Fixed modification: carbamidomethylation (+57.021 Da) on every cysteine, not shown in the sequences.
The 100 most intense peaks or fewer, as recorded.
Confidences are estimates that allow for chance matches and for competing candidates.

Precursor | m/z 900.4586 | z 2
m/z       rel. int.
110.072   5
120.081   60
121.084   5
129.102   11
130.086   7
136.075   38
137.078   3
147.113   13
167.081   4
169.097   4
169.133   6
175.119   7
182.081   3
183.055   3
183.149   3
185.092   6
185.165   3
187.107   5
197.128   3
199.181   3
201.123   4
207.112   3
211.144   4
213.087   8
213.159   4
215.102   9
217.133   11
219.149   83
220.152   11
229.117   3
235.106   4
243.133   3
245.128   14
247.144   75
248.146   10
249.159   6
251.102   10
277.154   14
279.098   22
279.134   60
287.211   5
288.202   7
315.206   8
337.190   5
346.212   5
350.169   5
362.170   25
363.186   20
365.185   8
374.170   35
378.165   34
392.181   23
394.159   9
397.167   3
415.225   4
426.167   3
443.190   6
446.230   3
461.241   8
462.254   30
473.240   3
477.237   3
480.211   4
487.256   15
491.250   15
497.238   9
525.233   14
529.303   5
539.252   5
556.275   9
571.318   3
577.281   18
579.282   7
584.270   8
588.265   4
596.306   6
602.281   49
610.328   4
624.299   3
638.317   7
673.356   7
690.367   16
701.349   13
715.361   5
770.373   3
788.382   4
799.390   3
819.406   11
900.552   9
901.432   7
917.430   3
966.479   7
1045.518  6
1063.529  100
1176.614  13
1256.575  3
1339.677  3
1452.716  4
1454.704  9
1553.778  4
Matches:
* VFVDYLPFELDVSEK, probability 0.99
Molecular formula: C86H126N16O26
Calculated mass: 1798.9029 Da
Precursor error: -0.2 ppm
Explained intensity: 75%
Cleavages seen: 12 of 14
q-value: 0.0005
Neutral mass: 1798.903 Da
Order not fixed by the main ion series: V1-F2, S13-E14
Peaks accounted for:
y1+: 147.113
y3+: 363.186
y4+: 462.254
y5+: 577.281
y6+: 690.367
y7+: 819.406
y8+: 966.479
y9+: 1063.529
y10+: 1176.614
y11+: 1339.677
y12+: 1454.704
y13+: 1553.778
b2+: 247.144
b3+: 346.212
b4+: 461.241
b5+: 624.299
y1-H2O+: 129.102
y1-NH3+: 130.086
y9-H2O+: 1045.518
a2+: 219.149
a5+: 596.306
int(VS-H2O): 169.097
int(LP-CO): 183.149
int(VS): 187.107
int(LD-CO): 201.123
int(LP): 211.144
int(VD): 215.102
int(PF-CO): 217.133
int(LD): 229.117
int(EL): 243.133
int(PF): 245.128
int(YL-CO): 249.159
int(DY-CO): 251.102
int(YL): 277.154
int(DY): 279.098
int(FVD): 362.170
int(PFE): 374.170
int(VDY): 378.165
int(DYL): 392.181
int(LPFE): 487.256
int(VDYL): 491.250
int(FVDY): 525.233
int(PFELD): 602.281
int(PFELDV): 701.349
Imm-F: 120.081
Imm-Y: 136.075
Imm-F M+1: 121.084
Imm-Y M+1: 137.078
a2+ M+1: 220.152
b2+ M+1: 248.146

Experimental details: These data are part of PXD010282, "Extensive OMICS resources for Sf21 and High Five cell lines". The study's record names Spodoptera frugiperda and Trichoplusia ni. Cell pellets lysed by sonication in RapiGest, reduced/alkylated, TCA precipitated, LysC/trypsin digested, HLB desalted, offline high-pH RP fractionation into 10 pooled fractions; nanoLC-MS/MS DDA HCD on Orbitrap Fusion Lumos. Experimental condition: strain: Sf21; material: cells; extract: tryptic peptides, high pH reversed-phase prefractionated; method: MaxQuant Andromeda peak list, HCD FTMS. Proteins were cut into peptides with trypsin. Fragments with a clear isotope pattern were recalculated as singly charged ions.